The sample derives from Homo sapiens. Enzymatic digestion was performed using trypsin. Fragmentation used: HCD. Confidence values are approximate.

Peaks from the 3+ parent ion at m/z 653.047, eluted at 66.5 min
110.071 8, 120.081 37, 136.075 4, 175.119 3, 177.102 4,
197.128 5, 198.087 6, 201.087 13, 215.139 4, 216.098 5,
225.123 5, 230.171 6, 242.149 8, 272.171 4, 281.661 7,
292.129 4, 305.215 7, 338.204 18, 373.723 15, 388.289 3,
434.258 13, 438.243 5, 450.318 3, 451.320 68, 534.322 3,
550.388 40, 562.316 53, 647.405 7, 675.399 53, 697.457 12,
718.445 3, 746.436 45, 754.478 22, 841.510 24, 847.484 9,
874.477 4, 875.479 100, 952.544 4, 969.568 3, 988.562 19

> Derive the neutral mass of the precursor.
1956.119 Da. Working: subtract the proton mass 1.00728 from the m/z, then multiply by 3.

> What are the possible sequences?
(tmtpro)-EQLAELQSGFVK(tmtpro)
ID confidence: 99%
Also possible: none in contention

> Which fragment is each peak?
- 120.08: F immonium
- 198.09: QS-H2O internal
- 201.09: AE internal
- 216.10: QS internal
- 242.15: QL internal
- 292.13: SGF internal
- 305.22: cleaved tag
- 434.26: b(1)
- 451.32: y(1)
- 534.32: a(2)
- 550.39: y(2)
- 562.32: b(2)
- 647.41: a(3)
- 675.40: b(3)
- 697.46: y(3)
- 718.45: a(4)
- 746.44: b(4)
- 754.48: y(4)
- 841.51: y(5)
- 847.48: a(5)
- 875.48: b(5)
- 952.54: y(6)-NH3
- 969.57: y(6)
- 988.56: b(6)

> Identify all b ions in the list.
b1, b2, b3, b4, b5 and b6.

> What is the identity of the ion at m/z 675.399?
m/z 675.399 is identified as b(3), representing the first 3 residues (EQL), charge 1+.

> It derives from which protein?
Golgin subfamily A member 2 (GOLGA2, Q08379), residues 547 to 558.

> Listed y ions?
y1, y2, y3, y4, y5 and y6.